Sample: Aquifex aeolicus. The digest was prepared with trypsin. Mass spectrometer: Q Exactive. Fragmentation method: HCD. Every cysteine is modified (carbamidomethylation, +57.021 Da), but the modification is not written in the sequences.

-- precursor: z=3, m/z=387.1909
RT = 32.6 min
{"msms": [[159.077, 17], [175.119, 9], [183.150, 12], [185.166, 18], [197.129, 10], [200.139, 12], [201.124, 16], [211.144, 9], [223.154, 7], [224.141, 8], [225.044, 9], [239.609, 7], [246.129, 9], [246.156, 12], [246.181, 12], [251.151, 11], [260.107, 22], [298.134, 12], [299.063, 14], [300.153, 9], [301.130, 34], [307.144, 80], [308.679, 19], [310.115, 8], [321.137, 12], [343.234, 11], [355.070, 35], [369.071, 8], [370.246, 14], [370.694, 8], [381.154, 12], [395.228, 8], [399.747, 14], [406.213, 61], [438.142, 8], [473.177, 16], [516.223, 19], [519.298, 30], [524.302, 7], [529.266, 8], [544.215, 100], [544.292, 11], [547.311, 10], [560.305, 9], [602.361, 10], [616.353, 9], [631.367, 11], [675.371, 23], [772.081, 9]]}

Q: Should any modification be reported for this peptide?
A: No reportable modification.

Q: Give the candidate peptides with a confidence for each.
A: YHGDAPLVCK (prob. 99%)

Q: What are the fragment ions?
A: 307.144: y2 +CK | 406.213: y3 +V | 519.298: y4 +L | 616.353: y5 +P | 308.679: y5 2+ | 301.130: b2 +YH | 473.177: b4 +GD | 544.215: b5 +A | 321.137: b6 2+ +P | 516.223: a5 | 183.150: int PL-CO | 211.144: int PL | 260.107: int VC | 310.115: int HGD | 381.154: int HGDA

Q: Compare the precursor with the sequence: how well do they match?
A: m/z calculated: 387.1903. Resulting error: +1.5 ppm.